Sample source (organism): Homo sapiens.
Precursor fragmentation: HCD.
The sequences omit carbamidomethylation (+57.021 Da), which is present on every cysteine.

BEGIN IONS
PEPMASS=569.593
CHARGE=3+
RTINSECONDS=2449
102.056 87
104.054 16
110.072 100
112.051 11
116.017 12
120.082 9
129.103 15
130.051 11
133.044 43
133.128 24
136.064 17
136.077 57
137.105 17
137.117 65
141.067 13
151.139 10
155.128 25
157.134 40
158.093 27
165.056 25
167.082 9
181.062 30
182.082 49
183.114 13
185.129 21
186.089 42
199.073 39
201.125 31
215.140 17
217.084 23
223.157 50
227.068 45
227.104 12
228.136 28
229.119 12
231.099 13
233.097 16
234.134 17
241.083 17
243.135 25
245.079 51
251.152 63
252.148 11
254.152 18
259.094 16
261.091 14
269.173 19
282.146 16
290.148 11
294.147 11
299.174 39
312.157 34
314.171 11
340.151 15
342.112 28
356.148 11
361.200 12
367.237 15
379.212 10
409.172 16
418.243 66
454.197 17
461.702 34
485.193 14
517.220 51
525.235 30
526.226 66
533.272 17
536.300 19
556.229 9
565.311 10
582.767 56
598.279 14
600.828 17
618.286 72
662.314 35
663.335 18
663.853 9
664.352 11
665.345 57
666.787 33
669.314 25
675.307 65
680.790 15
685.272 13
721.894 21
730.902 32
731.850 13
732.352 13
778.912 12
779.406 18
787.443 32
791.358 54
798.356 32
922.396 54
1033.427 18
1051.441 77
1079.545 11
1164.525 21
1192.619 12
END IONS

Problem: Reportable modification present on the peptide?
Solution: No modifications to list.

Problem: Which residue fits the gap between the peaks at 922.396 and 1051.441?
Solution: With a residue mass of 129.043, glutamate (E) matches the gap of 129.045.

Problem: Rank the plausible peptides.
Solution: EDINAIEMEEDKRD, 99%

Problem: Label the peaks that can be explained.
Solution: a1 at 102.056, Imm-M at 104.054, a2 at 217.084, b2-H2O at 227.068, b2 at 245.079, y2 at 290.148, internal INA at 299.174, internal AIE at 314.171, b3-H2O at 340.151, y3 at 418.243, b4-H2O at 454.197, y7(2+) at 461.702, y8-H2O(2+) at 517.220, b5-H2O at 525.235, y8(2+) at 526.226, y4 at 533.272, y9(2+) at 582.767, y10(2+) at 618.286, y5 at 662.314, y11(2+) at 675.307, y12(2+) at 731.850, y12(2+) M+1 at 732.352, y6 at 791.358, y7 at 922.396, y8-H2O at 1033.427, y8 at 1051.441, y9 at 1164.525

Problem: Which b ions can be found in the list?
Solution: b2.

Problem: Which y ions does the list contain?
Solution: y2, y3, y4, y5, y6, y7, y8, y9, y10, y11 and y12.

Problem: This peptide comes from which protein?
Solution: RNA-binding protein 25 (RBM25, P49756), residues 262 to 275.

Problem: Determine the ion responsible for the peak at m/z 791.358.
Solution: Identity of m/z 791.358: y6 - the last 6 residues (EEDKRD), charge 1+.